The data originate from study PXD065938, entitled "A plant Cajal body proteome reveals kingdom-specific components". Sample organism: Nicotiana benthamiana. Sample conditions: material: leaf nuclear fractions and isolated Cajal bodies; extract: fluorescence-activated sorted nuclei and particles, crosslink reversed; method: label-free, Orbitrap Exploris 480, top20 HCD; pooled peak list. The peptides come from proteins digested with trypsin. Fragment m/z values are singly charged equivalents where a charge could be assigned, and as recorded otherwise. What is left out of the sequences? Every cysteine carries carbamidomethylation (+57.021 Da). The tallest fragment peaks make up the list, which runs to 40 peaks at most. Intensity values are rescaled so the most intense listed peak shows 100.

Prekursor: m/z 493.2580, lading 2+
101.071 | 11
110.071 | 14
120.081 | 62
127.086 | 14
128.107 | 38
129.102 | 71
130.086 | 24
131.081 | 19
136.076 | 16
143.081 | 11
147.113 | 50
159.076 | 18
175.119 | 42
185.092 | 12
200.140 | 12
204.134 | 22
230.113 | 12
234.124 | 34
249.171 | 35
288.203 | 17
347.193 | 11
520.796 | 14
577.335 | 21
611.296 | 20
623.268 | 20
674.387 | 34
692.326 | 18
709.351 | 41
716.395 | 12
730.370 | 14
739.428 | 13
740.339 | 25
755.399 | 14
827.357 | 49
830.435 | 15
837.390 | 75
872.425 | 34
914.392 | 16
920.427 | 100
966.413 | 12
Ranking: {"[Delta:H(2)C(2)]-IHQETFGK": "30%", "anything else": "70%"}
Neutral mass: 984.501 Da
Ions assigned: 129.102 y(1)-H2O; 120.081 imm F; 147.113 y(1); 709.351 y(6); 249.171 a(2); 130.086 y(1)-NH3; 204.134 y(2); 692.326 y(6)-NH3; 110.071 imm H; 101.071 imm Q